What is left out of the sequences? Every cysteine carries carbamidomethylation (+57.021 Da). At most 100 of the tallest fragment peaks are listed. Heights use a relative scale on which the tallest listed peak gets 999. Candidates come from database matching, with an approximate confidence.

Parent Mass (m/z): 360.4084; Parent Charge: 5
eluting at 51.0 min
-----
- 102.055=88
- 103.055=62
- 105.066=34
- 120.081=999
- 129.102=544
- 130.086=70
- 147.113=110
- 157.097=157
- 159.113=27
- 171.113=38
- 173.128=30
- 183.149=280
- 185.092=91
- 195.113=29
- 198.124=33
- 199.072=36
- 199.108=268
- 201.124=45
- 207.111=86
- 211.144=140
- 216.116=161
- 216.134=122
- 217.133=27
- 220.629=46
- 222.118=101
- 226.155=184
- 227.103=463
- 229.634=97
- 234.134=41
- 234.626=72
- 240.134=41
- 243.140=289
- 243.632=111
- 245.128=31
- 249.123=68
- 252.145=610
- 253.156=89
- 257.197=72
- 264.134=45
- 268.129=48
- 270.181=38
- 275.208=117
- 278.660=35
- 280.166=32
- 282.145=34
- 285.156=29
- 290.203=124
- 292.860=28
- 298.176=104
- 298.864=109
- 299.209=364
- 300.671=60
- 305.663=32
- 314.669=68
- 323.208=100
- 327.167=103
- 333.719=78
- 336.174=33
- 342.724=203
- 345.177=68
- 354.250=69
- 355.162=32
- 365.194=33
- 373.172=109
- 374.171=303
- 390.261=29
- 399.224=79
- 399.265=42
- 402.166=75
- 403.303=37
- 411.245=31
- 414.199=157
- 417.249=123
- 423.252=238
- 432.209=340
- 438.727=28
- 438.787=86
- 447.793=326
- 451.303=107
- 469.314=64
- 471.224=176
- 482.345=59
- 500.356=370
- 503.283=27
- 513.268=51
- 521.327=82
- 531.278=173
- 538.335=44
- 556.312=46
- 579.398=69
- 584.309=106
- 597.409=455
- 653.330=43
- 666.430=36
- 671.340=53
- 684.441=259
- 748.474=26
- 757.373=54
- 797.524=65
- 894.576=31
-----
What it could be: {"SKESVPEFPLSPPKKK": "high"}
Mods: none; Calculated mass: 1797.0036 Da; Share of listed intensity explained: 74%; Backbone bonds with an ion: 14 of 15; Neutral mass: 1797.006 Da; Order not fixed by the main ion series: S1-K2
Matched peaks:
- Imm-E, 102.055
- Imm-F, 120.081
- y1-H2O, 129.102
- y1-NH3, 130.086
- y1, 147.113
- int(SP-CO), 157.097
- int(LS-CO), 173.128
- int(PL-CO), 183.149
- int(SP), 185.092
- int(PP), 195.113
- b2-H2O, 198.124
- b2-NH3, 199.108
- int(LS), 201.124
- int(PL), 211.144
- b2, 216.134
- int(FP-CO), 217.133
- int(PK), 226.155
- int(PE), 227.103
- int(FP), 245.128
- y2-H2O, 257.197
- int(SPP-H2O), 264.134
- y2, 275.208
- int(PLS-H2O), 280.166
- int(SPP), 282.145
- int(PLS), 298.176
- y8³⁺, 298.864
- y5²⁺, 299.209
- b6-H2O²⁺, 305.663
- b6²⁺, 314.669
- int(PPK), 323.208
- b3-H2O, 327.167
- y6-H2O²⁺, 333.719
- y6²⁺, 342.724
- b3, 345.177
- int(PKK), 354.250
- int(PEF), 374.171
- y7-H2O²⁺, 390.261
- y7²⁺, 399.265
- y3, 403.303
- b4-H2O, 414.199
- y11³⁺, 423.252
- b4, 432.209
- y8-H2O²⁺, 438.787
- y8²⁺, 447.793
- int(PPKK), 451.303
- int(PEFP), 471.224
- y4-H2O, 482.345
- y4, 500.356
- a5, 503.283
- b5-H2O, 513.268
- y9²⁺, 521.327
- b5, 531.278
- int(PEFPL), 584.309
- y5, 597.409
- y6-H2O, 666.430
- int(PEFPLS), 671.340
- y6, 684.441
- b7, 757.373
- y7, 797.524
- y8, 894.576

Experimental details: The sample comes from Homo sapiens. Cleaved with trypsin. Fragmentation = HCD.